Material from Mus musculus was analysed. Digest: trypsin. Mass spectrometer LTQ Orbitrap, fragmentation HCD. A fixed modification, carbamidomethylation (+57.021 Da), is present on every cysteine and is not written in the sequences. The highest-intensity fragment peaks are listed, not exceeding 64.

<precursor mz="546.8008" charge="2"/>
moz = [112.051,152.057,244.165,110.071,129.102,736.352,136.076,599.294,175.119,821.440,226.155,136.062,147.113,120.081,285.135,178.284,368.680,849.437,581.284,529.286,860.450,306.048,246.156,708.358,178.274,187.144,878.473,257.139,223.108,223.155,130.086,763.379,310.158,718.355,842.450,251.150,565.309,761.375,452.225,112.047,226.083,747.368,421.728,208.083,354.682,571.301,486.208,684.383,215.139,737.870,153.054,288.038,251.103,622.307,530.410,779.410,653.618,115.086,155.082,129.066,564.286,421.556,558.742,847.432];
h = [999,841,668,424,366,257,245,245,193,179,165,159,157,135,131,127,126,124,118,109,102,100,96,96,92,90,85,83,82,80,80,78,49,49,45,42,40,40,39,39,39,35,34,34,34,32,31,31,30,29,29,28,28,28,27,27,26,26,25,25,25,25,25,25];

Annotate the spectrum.
y(1) +K	147.113
y(2) +P	244.165
b(2) +HF	285.135
b(4) +NS	486.208
b(5) +L	599.294
b(6) +H	736.352
b(6)++	368.680
b(7) +I	849.437
y(1)-H2O	129.102
y(1)-NH3	130.086
y(2)-H2O	226.155
b(5)-H2O	581.284
a(2)	257.139
a(5)	571.301
a(6)	708.358
a(7)	821.440
internal NSLH	452.225
imm. H	110.071
imm. F	120.081

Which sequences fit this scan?
HFNSLHIPK 99%

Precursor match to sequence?
m/z calculated: 546.8011. Resulting error: -0.5 ppm.

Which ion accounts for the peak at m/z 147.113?
You are looking at y(1) at m/z 147.113, which corresponds to the last residue (K), charge 1+.

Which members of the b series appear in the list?
b2, b4, b5, b6 and b7.